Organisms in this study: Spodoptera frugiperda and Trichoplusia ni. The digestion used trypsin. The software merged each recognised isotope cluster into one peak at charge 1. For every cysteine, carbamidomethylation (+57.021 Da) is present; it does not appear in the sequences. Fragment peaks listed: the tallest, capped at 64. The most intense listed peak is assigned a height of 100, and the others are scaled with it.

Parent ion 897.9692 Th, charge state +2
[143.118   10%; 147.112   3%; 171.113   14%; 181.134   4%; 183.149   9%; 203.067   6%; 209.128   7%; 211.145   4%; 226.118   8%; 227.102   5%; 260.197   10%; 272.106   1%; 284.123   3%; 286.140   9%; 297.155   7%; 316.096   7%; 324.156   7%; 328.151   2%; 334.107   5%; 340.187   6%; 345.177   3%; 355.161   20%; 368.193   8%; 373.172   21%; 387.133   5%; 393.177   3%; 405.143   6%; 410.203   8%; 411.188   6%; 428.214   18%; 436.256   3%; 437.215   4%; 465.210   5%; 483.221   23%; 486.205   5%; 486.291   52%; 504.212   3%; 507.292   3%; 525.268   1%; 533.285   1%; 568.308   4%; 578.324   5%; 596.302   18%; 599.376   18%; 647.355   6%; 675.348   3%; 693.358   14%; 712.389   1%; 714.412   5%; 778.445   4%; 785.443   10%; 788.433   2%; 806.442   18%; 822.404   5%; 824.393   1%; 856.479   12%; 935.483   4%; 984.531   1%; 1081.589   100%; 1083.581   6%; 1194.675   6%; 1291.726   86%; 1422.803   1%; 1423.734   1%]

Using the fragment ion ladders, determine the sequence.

Converting the precursor at m/z 897.9692 (2+) to neutral mass gives 1793.924 Da.

From the C-terminus, the y series, with water plus one proton (19.018) as its origin:
y1 147.112: +128.094 = K
y2 260.197: +113.085 = L/I
y4 486.291: +226.094 = a gap, perhaps E + P
y5 599.376: +113.085 = L/I
y(n) 785.443: +186.067 = a gap, perhaps W, or A + D, or E + G
y(n) 856.479: +71.036 = A
y(n) 984.531: +128.052 = Q
y(n) 1081.589: +97.058 = P
y(n) 1194.675: +113.086 = L/I
y(n) 1291.726: +97.051 = P
Last y -> MH+ (whole peptide): 503.21 = a gap (residues unknown)

b fragments, read from the N-terminus, starting with one proton (1.007):
b2 171.113: +170.106 = a gap, perhaps A + V, or G + L/I
b3 286.140: +115.027 = D
b4 373.172: +87.032 = S
b5 504.212: +131.040 = M

From these steps alone: <gap 170.106>DSMPLPQA<gap 186.067>L<gap 226.094>LK. Any L could be I.

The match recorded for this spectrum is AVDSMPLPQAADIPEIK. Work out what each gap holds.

AV weighs 170.106, for the gap of 170.106.
AD weighs 186.064, for the gap of 186.067.
PE weighs 226.095, for the gap of 226.094.
Whole peptide: calculated 1793.923 Da, measured 1793.924.

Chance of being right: 99%
Peak assignments: 143.12 is a2, 147.11 is y1, 171.11 is b2, 183.15 is internal PL-CO, 203.07 is internal DS, 211.15 is internal PL, 226.12 is internal PQ, 227.10 is internal PE, 260.20 is y2, 286.14 is b3, 297.16 is internal PQA, 316.10 is internal DSM-H2O, 334.11 is internal DSM, 340.19 is internal IPE, 345.18 is a4, 355.16 is b4-H2O, 368.19 is internal PQAA, 373.17 is b4, 436.26 is internal PLPQ, 483.22 is internal PQAAD, 486.21 is b5-H2O, 486.29 is y4, 504.21 is b5, 507.29 is internal PLPQA, 596.30 is internal PQAADI, 599.38 is y5, 785.44 is y7, 856.48 is y8, 984.53 is y9, 1081.59 is y10, 1194.68 is y11, 1291.73 is y12